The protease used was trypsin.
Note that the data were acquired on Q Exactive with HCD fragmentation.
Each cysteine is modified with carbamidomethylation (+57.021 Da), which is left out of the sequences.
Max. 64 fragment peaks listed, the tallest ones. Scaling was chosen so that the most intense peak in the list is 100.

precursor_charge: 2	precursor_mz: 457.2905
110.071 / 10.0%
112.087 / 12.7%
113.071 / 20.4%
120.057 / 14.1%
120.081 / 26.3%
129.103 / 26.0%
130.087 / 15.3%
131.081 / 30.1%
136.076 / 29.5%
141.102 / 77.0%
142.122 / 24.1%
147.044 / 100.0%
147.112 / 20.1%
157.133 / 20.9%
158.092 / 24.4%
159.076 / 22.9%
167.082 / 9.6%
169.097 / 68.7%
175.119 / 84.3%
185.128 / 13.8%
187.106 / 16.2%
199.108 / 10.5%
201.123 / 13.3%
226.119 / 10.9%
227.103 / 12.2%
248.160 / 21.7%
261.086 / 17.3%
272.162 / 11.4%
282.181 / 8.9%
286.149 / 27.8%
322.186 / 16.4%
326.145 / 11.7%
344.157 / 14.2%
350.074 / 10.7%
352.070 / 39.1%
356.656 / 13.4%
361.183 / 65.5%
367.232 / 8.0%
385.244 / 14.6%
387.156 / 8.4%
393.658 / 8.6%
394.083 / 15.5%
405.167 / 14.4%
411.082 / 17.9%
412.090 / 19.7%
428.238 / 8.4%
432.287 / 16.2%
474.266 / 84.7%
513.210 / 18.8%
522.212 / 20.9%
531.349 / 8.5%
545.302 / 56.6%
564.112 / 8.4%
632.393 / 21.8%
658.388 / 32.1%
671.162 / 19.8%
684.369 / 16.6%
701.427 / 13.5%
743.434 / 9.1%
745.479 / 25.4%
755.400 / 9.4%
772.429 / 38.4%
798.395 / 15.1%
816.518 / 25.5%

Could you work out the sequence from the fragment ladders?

Neutral mass 912.566 Da (precursor m/z 457.2905, 2+).

The y series goes from the C-terminus, and its starting value is water plus a proton (19.018):
y1 147.112: +128.094 = K
y2 248.160: +101.048 = T
y ion 531.349: +283.189 = a gap, not read here
y ion 632.393: +101.044 = T
y ion 745.479: +113.086 = L/I
y ion 816.518: +71.039 = A
Final y -> MH+: 97.06 = P

b series, read from the N-terminus, starting from a proton (1.007):
b2 169.097: +168.090 = a gap that could be A + P
b3 282.181: +113.084 = L/I

So far the sequence reads PALT<283.189>TK, with masses in place of the unread parts. L = Leu or Ile.

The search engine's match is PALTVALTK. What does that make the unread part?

Gap 283.189 -> VAL (283.190)
Calculated mass 912.564 Da; observed 912.566 Da.

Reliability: 0.99
Ion assignments:
ion	m/z
y1	147.11
y2	248.16
y5	531.35
y6	632.39
y7	745.48
y8	816.52
b2	169.10
b3	282.18
y1-H2O	129.10
y1-NH3	130.09
a2	141.10
internal-TVA	272.16
internal-ALTV	385.24